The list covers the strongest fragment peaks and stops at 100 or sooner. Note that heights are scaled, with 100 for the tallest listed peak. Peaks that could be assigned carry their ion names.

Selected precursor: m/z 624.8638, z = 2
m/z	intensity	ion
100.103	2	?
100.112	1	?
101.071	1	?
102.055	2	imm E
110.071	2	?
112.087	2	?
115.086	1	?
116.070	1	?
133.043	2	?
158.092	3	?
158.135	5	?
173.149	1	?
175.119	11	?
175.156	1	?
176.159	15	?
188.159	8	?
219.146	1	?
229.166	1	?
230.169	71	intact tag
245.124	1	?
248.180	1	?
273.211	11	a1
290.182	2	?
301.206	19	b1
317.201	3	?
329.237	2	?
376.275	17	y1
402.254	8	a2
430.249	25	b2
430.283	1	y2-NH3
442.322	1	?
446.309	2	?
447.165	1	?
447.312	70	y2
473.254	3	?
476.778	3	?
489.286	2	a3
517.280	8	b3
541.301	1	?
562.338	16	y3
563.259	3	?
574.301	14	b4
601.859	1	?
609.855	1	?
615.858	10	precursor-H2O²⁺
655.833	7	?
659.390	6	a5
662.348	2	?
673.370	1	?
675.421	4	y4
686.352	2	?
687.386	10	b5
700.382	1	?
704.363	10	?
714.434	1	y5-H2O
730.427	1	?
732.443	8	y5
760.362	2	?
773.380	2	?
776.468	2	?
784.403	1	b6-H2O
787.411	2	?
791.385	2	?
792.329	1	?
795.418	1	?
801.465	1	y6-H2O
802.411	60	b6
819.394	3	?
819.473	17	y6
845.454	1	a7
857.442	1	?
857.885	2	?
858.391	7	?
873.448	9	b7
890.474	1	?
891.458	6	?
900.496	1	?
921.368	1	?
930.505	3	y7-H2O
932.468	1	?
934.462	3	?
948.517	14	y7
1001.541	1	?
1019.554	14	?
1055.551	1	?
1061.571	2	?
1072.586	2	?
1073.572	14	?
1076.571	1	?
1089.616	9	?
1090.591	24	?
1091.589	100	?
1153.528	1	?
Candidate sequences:
1. [+229.1629]-AESGIDAK[+229.1629]	99%
Mods: a TMT 6/10/11-plex tag on the N-terminus and a TMT 6/10/11-plex tag on K8; Calculated mass: 1247.7127 Da; Explained intensity: 56%; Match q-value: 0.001; Observed mass: 1247.713 Da

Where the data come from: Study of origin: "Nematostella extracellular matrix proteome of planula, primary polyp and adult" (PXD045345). The sample analysed here came from Nematostella vectensis. The protease here was trypsin. Analysis was carried out on Q Exactive.